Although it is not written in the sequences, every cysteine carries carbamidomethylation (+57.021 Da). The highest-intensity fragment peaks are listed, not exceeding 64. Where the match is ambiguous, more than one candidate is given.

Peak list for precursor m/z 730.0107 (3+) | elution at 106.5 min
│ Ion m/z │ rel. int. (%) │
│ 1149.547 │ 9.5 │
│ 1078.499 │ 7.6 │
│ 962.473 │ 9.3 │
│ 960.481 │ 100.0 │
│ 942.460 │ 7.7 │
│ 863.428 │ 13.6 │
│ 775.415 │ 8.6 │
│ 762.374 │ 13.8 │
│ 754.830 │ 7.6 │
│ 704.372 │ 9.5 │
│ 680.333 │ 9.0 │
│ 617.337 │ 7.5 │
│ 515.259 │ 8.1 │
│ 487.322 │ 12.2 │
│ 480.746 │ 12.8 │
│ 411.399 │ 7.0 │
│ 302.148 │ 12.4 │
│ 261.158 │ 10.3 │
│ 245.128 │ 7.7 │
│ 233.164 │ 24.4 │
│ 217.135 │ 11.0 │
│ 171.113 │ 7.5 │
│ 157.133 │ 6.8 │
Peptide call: LFSFNAPFGSCPTCDGLGIK
Posterior probability: 90%
Alternatives: none found
Monoisotopic mass: 2187.0129 Da; Precursor mass error: -1.2 ppm; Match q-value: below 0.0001; Protein: UvrABC system protein A (uvrA, P72481); Protein positions: 265-284; Organism: Streptococcus mutans; Residues the ladder does not order: L1-F2, S3-A6, P7-C11, C14-D15, G16-K20
Fragment ions: 960.481 y(9)+; 233.164 a(2)+; 762.374 y(7)+; 863.428 y(8)+; 480.746 y(9)++; 302.148 int PFG; 487.322 y(5)+; 217.135 int PF-CO; 261.158 b(2)+; 680.333 b(6)+; 942.460 y(9)-H2O+; 245.128 int PF; 171.113 int GL

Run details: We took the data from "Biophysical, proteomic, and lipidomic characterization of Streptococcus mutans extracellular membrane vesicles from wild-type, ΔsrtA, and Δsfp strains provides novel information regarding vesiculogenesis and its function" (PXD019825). Biological source: Streptococcus mutans serotype C. Experimental condition: material: cytoplasmic membrane; medium: Terleckyj defined medium; genotype: srtA deletion. Peptides were generated by digestion with trypsin. Mass spectrometer used: Q Exactive HF.